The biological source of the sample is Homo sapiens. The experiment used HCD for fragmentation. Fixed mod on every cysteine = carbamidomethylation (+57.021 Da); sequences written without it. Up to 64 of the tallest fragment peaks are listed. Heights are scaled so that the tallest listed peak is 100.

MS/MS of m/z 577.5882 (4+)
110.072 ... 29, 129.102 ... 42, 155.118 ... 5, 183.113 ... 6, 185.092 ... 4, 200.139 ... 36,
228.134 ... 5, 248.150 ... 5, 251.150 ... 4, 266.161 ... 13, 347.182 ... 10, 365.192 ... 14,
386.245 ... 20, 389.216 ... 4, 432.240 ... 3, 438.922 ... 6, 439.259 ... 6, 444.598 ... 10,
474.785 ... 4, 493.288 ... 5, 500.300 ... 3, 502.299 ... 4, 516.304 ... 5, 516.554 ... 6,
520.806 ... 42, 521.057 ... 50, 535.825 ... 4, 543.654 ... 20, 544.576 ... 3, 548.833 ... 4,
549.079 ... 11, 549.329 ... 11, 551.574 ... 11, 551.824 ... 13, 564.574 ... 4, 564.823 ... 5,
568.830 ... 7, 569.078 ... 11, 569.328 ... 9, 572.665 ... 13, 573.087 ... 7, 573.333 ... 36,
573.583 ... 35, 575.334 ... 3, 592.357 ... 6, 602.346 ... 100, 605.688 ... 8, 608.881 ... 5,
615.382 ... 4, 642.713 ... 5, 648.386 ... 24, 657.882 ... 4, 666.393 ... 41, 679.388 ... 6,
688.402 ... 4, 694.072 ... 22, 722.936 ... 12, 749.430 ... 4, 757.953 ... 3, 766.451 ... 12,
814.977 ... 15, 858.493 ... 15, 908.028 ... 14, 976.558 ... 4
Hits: {"NLHKVSPSLKGFLDRLLVRD": "secure, 99%"}
Chemical formula: C104H175N31O28
Precursor error: +0.6 ppm
Matched intensity: 79%
Cleavages seen: 15 of 19
Protein match: Serine/threonine-protein kinase PAK 4 (PAK4, O96013)
Position in protein: 537-556
Precursor neutral mass: 2306.324 Da
Order not shown by the fragments: G11-F12, L13-D14, V18-D20
Assigned peaks:
602.35	y10(2+)
521.06	y18(4+) 13C
520.81	y18(4+)
666.39	y11(2+)
200.14	a2
573.33	precursor-NH3(4+)
573.58	precursor-NH3(4+) 13C
110.07	immonium H
648.39	y17(3+)
694.07	y18(3+)
543.65	y14(3+)
386.25	y6(2+)
858.49	y15(2+)
814.98	y14(2+)
908.03	y16(2+)
365.19	b3
572.67	y15(3+)
266.16	int. HK
722.94	y12(2+)
766.45	y13(2+)
549.33	y19(4+) 13C
549.08	y19(4+)
347.18	b3-H2O
444.60	y11(3+)
605.69	y16(3+)
573.09	precursor-H2O(4+)
679.39	b6
592.36	b5
493.29	b4
228.13	b2
615.38	y5
251.15	int. LH
657.88	y11-NH3(2+)
389.22	y3
502.30	y4
185.09	int. SP
976.56	b9
432.24	b8(2+)
575.33	b5-NH3
500.30	y8(2+)